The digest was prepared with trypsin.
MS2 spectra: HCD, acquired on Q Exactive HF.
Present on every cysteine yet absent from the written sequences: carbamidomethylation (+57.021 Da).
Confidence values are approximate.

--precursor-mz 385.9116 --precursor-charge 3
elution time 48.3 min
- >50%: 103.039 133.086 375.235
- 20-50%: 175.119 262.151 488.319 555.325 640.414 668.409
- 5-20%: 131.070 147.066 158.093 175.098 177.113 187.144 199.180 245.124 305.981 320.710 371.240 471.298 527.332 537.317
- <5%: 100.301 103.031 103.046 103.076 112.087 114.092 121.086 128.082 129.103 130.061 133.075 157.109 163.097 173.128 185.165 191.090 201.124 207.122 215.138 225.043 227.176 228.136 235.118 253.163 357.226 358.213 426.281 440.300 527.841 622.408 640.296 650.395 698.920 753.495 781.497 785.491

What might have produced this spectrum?
TLRPSIIISR - 99%

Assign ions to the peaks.
175.119 -> y1 | 262.151 -> y2 | 375.235 -> y3 | 488.319 -> y4 | 785.491 -> y7 | 471.298 -> y8++ | 527.841 -> y9++ | 215.138 -> b2 | 371.240 -> b3 | 555.325 -> b5 | 668.409 -> b6 | 781.497 -> b7 | 157.109 -> y1-H2O | 158.093 -> y1-NH3 | 245.124 -> y2-NH3 | 357.226 -> y3-H2O | 537.317 -> b5-H2O | 650.395 -> b6-H2O | 187.144 -> a2 | 527.332 -> a5 | 640.414 -> a6 | 753.495 -> a7 | 173.128 -> int(SI-CO) | 199.180 -> int(II-CO) | 201.124 -> int(SI) | 227.176 -> int(II) | 112.087 -> immonium R-NH3

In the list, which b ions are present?
b2, b3, b5, b6 and b7.

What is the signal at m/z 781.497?
At m/z 781.497 the ion is b7, which denotes the first 7 residues (TLRPSII), charge 1+.

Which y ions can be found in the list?
y1, y2, y3, y4, y7, y8 and y9.

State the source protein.
ATP-dependent helicase/deoxyribonuclease subunit B (addB, Q18AP0), residues 666 to 675.